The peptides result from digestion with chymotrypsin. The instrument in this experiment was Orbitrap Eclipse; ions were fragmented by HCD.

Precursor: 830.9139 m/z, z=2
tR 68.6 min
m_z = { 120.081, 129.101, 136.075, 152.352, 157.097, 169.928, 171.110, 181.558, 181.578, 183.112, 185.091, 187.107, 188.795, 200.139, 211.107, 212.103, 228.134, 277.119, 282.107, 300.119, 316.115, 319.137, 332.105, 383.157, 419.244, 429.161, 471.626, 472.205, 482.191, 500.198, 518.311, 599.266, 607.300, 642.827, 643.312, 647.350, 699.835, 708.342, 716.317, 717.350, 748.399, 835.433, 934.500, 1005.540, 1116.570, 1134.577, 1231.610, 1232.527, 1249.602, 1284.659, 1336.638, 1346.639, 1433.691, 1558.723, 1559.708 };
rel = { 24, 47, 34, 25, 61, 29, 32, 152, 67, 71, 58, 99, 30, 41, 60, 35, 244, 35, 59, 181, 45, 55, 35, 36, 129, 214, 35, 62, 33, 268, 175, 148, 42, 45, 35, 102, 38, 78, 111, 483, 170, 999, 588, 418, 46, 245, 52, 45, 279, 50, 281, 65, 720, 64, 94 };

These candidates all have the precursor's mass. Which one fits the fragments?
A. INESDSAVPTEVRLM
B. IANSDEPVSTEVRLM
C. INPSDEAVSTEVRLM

C: INPSDEAVSTEVRLM. Count the b and y ions that match: 8 for A, 7 for B and 13 for C.

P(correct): 0.99
Marked peaks:
y3 +RLM 419.24
y4 +V 518.31
y5 +E 647.35
y6 +T 748.40
y7 +S 835.43
y8 +V 934.50
y9 +A 1005.54
y10 +E 1134.58
y11 +D 1249.60
y12 +S 1336.64
y13 +P 1433.69
y13++ 717.35
b2 +IN 228.13
y10-H2O 1116.57
y11-H2O 1231.61
y13-H2O++ 708.34
b2-NH3 211.11
a2 200.14
internal PS-CO 157.10
internal AV 171.11
internal PS 185.09
internal VS 187.11
internal NP 212.10
internal PSD-H2O 282.11
internal PSD 300.12
internal DEA 316.12
internal PSDE 429.16
internal PSDEA 500.20
internal PSDEAV 599.27